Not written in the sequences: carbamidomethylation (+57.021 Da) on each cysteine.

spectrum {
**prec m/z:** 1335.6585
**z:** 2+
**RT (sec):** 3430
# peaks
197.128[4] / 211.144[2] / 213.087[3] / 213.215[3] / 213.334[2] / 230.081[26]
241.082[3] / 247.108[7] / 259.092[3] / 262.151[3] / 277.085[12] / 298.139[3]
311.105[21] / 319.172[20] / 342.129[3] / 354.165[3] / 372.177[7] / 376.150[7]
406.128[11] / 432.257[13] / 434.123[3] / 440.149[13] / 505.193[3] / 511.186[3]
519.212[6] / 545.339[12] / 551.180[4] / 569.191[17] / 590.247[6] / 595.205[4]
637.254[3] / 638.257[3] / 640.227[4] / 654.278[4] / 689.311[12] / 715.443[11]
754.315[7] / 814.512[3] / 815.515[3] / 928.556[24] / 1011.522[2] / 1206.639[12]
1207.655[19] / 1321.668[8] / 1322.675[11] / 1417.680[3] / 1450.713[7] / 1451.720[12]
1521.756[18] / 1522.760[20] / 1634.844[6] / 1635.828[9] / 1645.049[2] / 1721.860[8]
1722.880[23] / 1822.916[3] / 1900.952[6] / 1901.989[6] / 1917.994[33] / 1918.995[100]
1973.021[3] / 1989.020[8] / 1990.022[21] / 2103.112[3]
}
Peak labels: b2-CH4SO = 247.11, y2 = 262.15, b2 = 311.11, y3 = 319.17, internal EEL-H2O = 354.17, internal EEL = 372.18, b3-CH4SO = 376.15, internal M[Oxidation]EE = 406.13, y4 = 432.26, b3 = 440.15, b4-CH4SO = 505.19, internal M[Oxidation]EEL = 519.21, y5 = 545.34, b4-H2O = 551.18, b4 = 569.19, b6-CH4SO = 689.31, y7 = 715.44, y8 = 814.51, y9 = 928.56, y11 = 1206.64, y12 = 1321.67, y12 M+1 = 1322.68, y13 = 1450.71, y14 = 1521.76, y14 M+1 = 1522.76, y15 = 1634.84, y16 = 1721.86, y18-NH3 = 1900.95, y18 = 1917.99, y19 = 1989.02
Candidates, best first:
  YM[Oxidation]EELAPVSLAEDYDNVGLLIGSR (very strong)
Modifications: oxidation on M2; Theoretical neutral mass: 2669.2894 Da; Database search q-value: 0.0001; Protein match: GTP cyclohydrolase 1 type 2 homolog (Cthe_0892, A3DDU7); Location: 11-34; Precursor neutral mass: 2669.302 Da

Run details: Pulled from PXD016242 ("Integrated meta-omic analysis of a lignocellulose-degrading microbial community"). Sample details: organism: SEM1b microbial consortium (Ruminiclostridium thermocellum, Coprothermobacter proteolyticus, Methanothermobacter thermautotrophicus and others); material: cells from culture; medium: spruce cellulose medium; time: 13 h. Digested with trypsin. How were the spectra acquired? On Q Exactive, using HCD.